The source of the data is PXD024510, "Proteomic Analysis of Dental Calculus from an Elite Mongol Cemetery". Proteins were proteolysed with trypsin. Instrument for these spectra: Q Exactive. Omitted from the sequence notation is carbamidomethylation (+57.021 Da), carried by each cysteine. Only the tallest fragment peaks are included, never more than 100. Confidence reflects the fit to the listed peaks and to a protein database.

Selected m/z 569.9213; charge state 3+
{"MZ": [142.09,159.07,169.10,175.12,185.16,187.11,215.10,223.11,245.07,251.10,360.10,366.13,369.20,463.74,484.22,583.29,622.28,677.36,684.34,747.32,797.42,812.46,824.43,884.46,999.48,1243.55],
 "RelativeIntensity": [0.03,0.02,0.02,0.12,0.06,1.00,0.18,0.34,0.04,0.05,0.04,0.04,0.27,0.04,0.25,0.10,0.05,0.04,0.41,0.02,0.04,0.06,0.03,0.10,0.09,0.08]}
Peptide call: DVSYDEDSITVDGHR [firm]
Mods: none; Chemical formula: C70H106N20O30; Calculated monoisotopic mass: 1706.7384 Da; Precursor mass error: +2.2 ppm; Backbone bonds with an ion: 10 of 14; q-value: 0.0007; Precursor neutral mass: 1706.742 Da; Residues the ladder does not order: D1-V2, S3-Y4, D5-E6, G13-H14
Fragment annotation:
  175.12 y1
  187.11 a2
  215.10 b2
  223.11 SY-CO internal
  245.07 DE internal
  251.10 SY internal
  360.10 DED internal
  366.13 SYD internal
  369.20 y3
  484.22 y4
  583.29 y5
  622.28 y11 2+
  684.34 y6
  747.32 y13 2+
  797.42 y7
  884.46 y8
  999.48 y9
  1243.55 y11